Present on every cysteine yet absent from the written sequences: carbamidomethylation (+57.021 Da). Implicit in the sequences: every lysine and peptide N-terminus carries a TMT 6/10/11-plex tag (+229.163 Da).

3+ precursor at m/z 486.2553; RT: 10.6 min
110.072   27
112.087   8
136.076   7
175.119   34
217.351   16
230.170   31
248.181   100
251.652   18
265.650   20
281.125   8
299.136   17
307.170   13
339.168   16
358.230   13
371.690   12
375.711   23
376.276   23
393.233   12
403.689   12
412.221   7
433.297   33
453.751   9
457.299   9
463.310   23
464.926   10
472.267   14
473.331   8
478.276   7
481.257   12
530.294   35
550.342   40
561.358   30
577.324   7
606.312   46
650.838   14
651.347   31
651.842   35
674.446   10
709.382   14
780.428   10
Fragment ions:
| m/z | ion |
|---|---|
| 550.34 | y3 |
| 530.29 | b2 |
| 230.17 | whole tag |
| 110.07 | imm. H |
| 376.28 | y1 |
| 463.31 | y2 |
| 265.65 | b2 2+ |
| 339.17 | b3 2+ |
| 403.69 | b4 2+ |
| 393.23 | b1 |
| 464.93 | precursor-CH4SO 3+ |
| 780.43 | y5 |
| 136.08 | imm. Y |
Interpretation: YHM[Oxidation]ETSSK - firm
PTMs: oxidation on M3
Calculated mass: 1455.7434 Da
Precursor error: +0.5 ppm
Matched intensity: 33%
Backbone bonds with an ion: 7 of 7
Protein: Oxysterol-binding protein (Osbpl10, F1LWM8)
Residues: 174-181
Species: Rattus norvegicus

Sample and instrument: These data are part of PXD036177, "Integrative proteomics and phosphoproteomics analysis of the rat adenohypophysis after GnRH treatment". Organism of origin: Rattus norvegicus. The study asks how gonadotropin-releasing hormone (GnRH) stimulation changes protein abundance and protein phosphorylation in the rat adenohypophysis, in relation to FSH synthesis and secretion. Male rats received a GnRH analog (gonadorelin) or served as negative controls, three pooled replicates per group. Samples were TMT-labelled, combined, fractionated by high-pH HPLC and analysed for the proteome and an IMAC-enriched phosphoproteome. Conditions of this sample: material: adenohypophysis; multiplexed conditions: negative control and GnRH (gonadorelin) treated. Proteins were cut into peptides with trypsin. These are HCD spectra acquired on Q Exactive HF.